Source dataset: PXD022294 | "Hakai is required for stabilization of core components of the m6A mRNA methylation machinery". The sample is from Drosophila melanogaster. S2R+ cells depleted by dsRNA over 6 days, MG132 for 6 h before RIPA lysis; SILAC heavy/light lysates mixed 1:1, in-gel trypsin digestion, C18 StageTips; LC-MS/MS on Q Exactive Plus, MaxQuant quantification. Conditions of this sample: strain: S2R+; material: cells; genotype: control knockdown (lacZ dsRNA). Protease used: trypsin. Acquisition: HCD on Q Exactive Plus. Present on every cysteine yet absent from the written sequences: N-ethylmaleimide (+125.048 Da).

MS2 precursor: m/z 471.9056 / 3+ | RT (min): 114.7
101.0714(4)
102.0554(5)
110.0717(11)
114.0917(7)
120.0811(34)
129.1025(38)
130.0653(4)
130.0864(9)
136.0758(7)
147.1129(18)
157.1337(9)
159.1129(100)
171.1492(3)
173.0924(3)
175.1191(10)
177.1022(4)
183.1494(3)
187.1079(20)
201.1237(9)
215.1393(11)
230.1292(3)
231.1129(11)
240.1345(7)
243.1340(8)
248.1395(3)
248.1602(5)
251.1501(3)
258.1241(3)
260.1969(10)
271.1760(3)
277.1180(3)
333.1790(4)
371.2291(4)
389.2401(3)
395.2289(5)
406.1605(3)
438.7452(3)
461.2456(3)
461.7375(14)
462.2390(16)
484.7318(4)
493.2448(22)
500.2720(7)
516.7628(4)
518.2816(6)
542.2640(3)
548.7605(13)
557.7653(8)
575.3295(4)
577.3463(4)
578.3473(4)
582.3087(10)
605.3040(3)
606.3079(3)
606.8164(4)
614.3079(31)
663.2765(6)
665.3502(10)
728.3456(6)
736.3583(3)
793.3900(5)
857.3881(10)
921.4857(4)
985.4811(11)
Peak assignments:
y(1)+ +K 147.1129
y(2)+ +T 248.1602
y(3)+ +F 395.2289
y(4)+ +M[+15.9949] 542.2640
y(5)+ +W 728.3456
y(6)+ +E 857.3881
y(7)+ +K 985.4811
y(7)++ 493.2448
y(8)++ +E 557.7653
y(9)++ +L 614.3079
b(2)+ +SV 187.1079
y(1)-H2O+ 129.1025
y(1)-NH3+ 130.0864
y(6)-CH4SO+ 793.3900
y(7)-CH4SO+ 921.4857
y(7)-CH4SO++ 461.2456
y(7)-NH3++ 484.7318
y(8)-H2O++ 548.7605
y(9)-CH4SO++ 582.3087
y(9)-H2O++ 605.3040
a(2)+ 159.1129
internal LE-CO 215.1393
internal LE 243.1340
internal LEK 371.2291
internal LEKE 500.2720
imm(E) 102.0554
imm(F) 120.0811
Possible identities:
1. SVLEKEWM[+15.9949]FTK, probability 99%
Elemental formula: C65H100N14O19S; Backbone bonds with an ion: 9 of 10; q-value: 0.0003; Source protein: Mitogen-activated protein kinase kinase kinase 4 (Mekk1, Q95YH7); Protein positions: 828-838; Neutral mass: 1412.695 Da